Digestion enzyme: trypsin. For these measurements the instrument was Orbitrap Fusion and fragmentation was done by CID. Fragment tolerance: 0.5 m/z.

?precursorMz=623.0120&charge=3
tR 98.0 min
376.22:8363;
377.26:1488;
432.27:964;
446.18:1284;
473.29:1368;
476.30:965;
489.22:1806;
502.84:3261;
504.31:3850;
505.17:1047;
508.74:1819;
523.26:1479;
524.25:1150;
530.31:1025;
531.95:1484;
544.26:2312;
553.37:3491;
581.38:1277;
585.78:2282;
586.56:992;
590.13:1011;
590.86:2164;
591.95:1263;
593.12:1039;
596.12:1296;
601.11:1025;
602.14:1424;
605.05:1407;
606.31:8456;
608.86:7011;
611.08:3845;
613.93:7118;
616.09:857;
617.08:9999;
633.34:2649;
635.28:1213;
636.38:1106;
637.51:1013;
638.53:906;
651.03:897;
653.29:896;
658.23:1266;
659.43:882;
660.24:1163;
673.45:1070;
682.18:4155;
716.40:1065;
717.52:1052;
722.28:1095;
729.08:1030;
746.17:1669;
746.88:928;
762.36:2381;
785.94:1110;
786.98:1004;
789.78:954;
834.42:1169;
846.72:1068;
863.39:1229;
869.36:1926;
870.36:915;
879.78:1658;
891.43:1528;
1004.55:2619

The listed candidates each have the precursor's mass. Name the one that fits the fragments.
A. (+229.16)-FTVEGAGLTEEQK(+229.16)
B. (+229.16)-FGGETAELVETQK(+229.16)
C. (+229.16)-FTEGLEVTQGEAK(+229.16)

Option A.

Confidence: high
Annotation:
* 376.22 = y1
* 504.31 = y2
* 633.34 = y3
* 762.36 = y4
* 863.39 = y5
* 581.38 = y9++
* 834.42 = b6
* 891.43 = b7
* 446.18 = b7++
* 1004.55 = b8
* 502.84 = b8++
* 682.18 = b11++
* 608.86 = b10-H2O++
* 746.17 = y12++ or b12++
* 617.08 = precursor-H2O+++
* 505.17 = y2 iso1